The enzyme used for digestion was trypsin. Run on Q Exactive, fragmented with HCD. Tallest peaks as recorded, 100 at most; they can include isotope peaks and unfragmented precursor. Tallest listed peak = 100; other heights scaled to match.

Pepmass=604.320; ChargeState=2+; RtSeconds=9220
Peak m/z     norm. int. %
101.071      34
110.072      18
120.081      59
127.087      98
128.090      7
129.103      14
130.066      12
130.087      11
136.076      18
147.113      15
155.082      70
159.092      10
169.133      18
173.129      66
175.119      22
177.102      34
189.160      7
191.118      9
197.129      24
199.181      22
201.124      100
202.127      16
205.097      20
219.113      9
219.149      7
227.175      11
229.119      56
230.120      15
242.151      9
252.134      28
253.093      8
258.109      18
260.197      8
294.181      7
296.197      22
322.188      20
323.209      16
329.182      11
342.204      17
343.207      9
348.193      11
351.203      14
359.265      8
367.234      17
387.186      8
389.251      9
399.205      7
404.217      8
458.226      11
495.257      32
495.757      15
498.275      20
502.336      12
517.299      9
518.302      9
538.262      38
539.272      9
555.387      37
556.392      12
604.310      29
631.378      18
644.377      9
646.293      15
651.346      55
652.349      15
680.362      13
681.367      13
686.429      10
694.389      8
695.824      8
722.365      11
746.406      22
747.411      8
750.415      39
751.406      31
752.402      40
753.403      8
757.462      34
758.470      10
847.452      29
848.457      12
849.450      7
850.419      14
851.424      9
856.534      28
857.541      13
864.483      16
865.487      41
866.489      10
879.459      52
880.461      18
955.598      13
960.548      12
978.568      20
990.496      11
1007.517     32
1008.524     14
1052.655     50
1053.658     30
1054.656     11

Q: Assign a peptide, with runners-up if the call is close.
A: SLQEVLSEFR
Match probability: 99%
Runners-up: none close

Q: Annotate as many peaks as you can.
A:
* 101.07 = immonium Q
* 120.08 = immonium F
* 173.13 = a2
* 175.12 = y1
* 201.12 = b2
* 202.13 = b2 M+1
* 322.19 = y2
* 329.18 = b3
* 458.23 = b4
* 495.26 = y8-H2O++
* 495.76 = y8-H2O++ M+1
* 538.26 = y4
* 651.35 = y5
* 652.35 = y5 M+1
* 750.42 = y6
* 879.46 = y7
* 880.46 = y7 M+1
* 990.50 = y8-NH3
* 1007.52 = y8
* 1008.52 = y8 M+1
Likely interfering peptide: DIILAYLQEK [z=2] - y1 147.11, b2 229.12, b3 342.20, y3 404.22, y4 517.30, y5 680.36, y7 864.48